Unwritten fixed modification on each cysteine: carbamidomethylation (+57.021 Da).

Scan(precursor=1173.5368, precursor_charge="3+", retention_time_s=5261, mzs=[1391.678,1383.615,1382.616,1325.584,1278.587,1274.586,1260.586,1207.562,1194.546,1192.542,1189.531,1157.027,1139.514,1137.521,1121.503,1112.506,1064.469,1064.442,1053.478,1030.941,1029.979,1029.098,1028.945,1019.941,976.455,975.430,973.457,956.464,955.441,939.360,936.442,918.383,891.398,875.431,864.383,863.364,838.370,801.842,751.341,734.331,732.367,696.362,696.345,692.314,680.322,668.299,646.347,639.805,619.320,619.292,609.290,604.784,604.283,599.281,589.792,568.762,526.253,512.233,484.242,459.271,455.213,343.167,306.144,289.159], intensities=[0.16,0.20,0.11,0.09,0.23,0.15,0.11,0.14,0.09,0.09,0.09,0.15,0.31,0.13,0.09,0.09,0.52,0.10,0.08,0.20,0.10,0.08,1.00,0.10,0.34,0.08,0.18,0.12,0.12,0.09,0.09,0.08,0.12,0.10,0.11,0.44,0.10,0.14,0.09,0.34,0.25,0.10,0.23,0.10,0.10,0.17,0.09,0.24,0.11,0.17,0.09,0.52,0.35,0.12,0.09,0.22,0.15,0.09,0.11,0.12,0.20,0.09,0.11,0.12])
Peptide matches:
  NVEQGASTSVYAALAPELDNHGGEYLEN(-nh3)CAISR, very weak
  NVEQGASTSVYAALAPELDN(-nh3)HGGEYLENCAISR, very weak
Observed mass: 3517.589 Da
Fragment ions, taking the likeliest candidate:
| m/z | ion |
|---|---|
| 801.842 | y14(2+) |
| 1028.945 | y18(2+) |
| 1064.469 | y19(2+) +A |
| 343.167 | b3 +NVE |
| 599.281 | b6 +QGA |
| 973.457 | b10 |
| 1207.562 | b12 +YA |
| 1278.587 | b13 +A |
| 1391.678 | b14 +L |
| 1019.941 | y18-H2O(2+) |
| 1112.506 | y20-NH3(2+) |
| 668.299 | b7-H2O |
| 955.441 | b10-H2O |
| 1189.531 | b12-H2O |
| 1260.586 | b13-H2O |
| 306.144 | internal-YAA |
| 455.213 | internal-PELD |

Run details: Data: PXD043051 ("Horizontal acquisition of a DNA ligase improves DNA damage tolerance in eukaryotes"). Species sampled: Adineta vaga. Conditions of this sample: material: whole animal soluble protein extract. Cleaved with trypsin. Measurements were performed with timsTOF Pro as the instrument.